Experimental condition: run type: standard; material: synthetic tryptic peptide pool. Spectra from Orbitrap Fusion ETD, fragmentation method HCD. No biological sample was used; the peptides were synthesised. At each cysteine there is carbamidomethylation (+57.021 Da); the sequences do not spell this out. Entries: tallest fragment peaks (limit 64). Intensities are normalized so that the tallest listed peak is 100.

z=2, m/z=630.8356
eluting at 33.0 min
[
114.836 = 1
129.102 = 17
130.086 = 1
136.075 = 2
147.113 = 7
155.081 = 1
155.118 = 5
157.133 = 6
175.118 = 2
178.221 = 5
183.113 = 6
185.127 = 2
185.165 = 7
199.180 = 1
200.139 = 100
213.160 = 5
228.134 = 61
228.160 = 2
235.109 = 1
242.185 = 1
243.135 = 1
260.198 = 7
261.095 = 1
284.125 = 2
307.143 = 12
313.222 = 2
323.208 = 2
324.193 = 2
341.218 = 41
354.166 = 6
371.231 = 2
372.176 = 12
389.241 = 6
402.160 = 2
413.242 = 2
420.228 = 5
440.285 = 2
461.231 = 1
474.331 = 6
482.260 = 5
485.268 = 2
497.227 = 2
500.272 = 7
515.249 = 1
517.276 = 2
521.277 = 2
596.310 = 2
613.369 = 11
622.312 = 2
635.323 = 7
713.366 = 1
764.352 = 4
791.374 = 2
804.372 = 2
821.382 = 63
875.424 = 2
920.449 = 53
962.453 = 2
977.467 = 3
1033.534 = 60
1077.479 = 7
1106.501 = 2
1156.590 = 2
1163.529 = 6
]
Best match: NILVGENTLCK, confident
Modified residues: only the fixed ones
Calculated monoisotopic mass: 1259.6544 Da
Mass error: +1.8 ppm
Share of listed intensity explained: 75%
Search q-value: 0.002
Neutral mass: 1259.657 Da
Residues whose order the peaks leave open: N1-I2, G5-E6
Fragment assignments: y1 147.113, y2 307.143, y3 420.228, y4 521.277, y5 635.323, y7 821.382, y8 920.449, y9 1033.534, y9 2+ 517.276, b2 228.134, b3 341.218, b4 440.285, y1-H2O 129.102, y1-NH3 130.086, b3-H2O 323.208, b3-NH3 324.193, a2 200.139, a3 313.222, int. LV-CO 185.165, int. LV 213.160, int. GENT 402.160